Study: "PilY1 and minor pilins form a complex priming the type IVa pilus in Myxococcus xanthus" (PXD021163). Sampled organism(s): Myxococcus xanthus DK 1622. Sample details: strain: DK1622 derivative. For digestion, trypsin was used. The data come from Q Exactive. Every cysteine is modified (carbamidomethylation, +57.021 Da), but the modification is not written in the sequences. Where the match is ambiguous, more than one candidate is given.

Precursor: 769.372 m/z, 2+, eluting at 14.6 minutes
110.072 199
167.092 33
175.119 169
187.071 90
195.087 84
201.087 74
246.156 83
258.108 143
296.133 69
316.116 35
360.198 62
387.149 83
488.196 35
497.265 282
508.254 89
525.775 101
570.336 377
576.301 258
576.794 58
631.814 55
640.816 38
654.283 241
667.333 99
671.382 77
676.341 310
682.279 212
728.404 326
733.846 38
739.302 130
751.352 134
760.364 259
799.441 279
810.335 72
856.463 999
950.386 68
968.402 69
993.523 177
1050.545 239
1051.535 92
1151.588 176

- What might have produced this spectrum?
  AN(deam)AETGHGAGTPLNAR
Confidence: 0.99

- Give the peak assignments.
  110.072: imm(H); 167.092: int GH-CO; 175.119: y1; 187.071: b2; 195.087: int GH; 201.087: int AE; 246.156: y2; 258.108: b3; 296.133: int TGH; 316.116: int N(deam)AE; 360.198: y3; 387.149: b4; 488.196: b5; 497.265: y10++; 525.775: y11++; 570.336: y5; 576.301: y12++; 631.814: y13-H2O++; 640.816: y13++; 654.283: a7; 667.333: y14-H2O++; 671.382: y6; 676.341: y14++; 682.279: b7; 728.404: y7; 733.846: y15++; 739.302: b8; 760.364: parent-H2O++; 799.441: y8; 810.335: b9; 856.463: y9; 950.386: b11-H2O; 968.402: b11; 993.523: y10; 1050.545: y11; 1151.588: y12

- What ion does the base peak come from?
  m/z 856.463 is due to y9, that is, the last 9 residues (GAGTPLNAR), charge 1+.

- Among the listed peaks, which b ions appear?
  b2, b3, b4, b5, b7, b8, b9 and b11.